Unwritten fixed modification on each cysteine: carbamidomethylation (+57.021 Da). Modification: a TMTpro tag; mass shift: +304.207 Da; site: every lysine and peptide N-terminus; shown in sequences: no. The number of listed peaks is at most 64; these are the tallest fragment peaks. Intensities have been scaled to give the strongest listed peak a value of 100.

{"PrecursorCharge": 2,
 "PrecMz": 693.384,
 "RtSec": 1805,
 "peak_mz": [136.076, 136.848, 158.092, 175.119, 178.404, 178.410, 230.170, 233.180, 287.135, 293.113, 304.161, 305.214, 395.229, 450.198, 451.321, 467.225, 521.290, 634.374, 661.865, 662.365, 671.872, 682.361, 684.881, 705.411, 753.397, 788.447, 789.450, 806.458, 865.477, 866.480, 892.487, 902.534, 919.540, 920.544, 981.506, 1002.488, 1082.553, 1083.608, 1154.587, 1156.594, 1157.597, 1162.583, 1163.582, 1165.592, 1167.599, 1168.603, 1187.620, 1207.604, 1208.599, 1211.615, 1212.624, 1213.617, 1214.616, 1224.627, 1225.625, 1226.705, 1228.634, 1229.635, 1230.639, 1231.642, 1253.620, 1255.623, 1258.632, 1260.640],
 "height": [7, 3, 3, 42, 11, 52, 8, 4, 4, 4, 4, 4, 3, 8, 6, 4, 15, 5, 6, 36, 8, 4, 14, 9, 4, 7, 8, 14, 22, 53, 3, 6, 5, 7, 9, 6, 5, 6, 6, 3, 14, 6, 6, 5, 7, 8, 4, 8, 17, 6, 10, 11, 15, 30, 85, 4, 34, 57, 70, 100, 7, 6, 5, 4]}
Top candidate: TDLATIYER
Assignment confidence: confident, 99%
Elemental formula: C55[13C]7H101N13[15N]2O20 | Intensity explained: 16% | Bonds covered: 7 of 8 | Precursor neutral mass: 1384.753 Da | Order not fixed by the main ion series: T1-D2
Labelled peaks: 136.076: imm(Y); 158.092: y(1)-NH3; 175.119: y(1); 287.135: y(2)-NH3; 304.161: y(2); 305.214: whole tag; 450.198: y(3)-NH3; 467.225: y(3); 521.290: b(2); 634.374: b(3); 705.411: b(4); 788.447: b(5)-H2O; 806.458: b(5); 865.477: y(7); 919.540: b(6)

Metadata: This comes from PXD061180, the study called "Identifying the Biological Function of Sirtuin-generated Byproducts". Origin (species): Homo sapiens. Conditions of this sample: strain: HCT116; material: cell lysate; extract: soluble fraction after 48-58 °C heat gradient; multiplexed treatments: water control, O-acetyl-ADP-ribose, ADP-ribose, nicotinamide, NAD, AMP (1 mM each). Digestion protease: trypsin. MS/MS on Orbitrap Fusion Lumos, fragmentation by HCD.